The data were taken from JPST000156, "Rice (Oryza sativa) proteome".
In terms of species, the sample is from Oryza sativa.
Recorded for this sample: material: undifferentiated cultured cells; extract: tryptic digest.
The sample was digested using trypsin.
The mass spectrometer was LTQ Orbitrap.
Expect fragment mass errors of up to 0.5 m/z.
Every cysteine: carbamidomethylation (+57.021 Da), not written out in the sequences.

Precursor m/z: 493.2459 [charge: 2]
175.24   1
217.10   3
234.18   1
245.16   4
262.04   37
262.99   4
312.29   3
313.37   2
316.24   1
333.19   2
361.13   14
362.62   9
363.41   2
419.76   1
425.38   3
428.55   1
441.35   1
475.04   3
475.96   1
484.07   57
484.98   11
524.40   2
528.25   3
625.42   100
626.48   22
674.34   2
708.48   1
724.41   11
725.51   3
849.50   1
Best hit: FNVPSEHR
Reliability: 99%
Mods: none | Chemical formula: C43H64N14O13 | Precursor error: -0.5 ppm | Explained intensity: 86% | Cleavages seen: 3 of 7 | From protein: HECT-type E3 ubiquitin transferase (OsJ_35924, B9GCX0) | Location: 473-480 | Protein's organism: Oryza sativa | Measured neutral mass: 984.477 Da | Residues whose order the peaks leave open: F1-N2, P4-E6, H7-R8
Peak annotations: b2-NH3 = 245.16 | b2 = 262.04 | y2 = 312.29 | b3 = 361.13 | y6²⁺ = 362.62 | precursor-H2O²⁺ = 484.07 | y5 = 625.42 | y5 iso1 = 626.48 | b6 = 674.34 | y6 = 724.41 | y6 iso1 = 725.51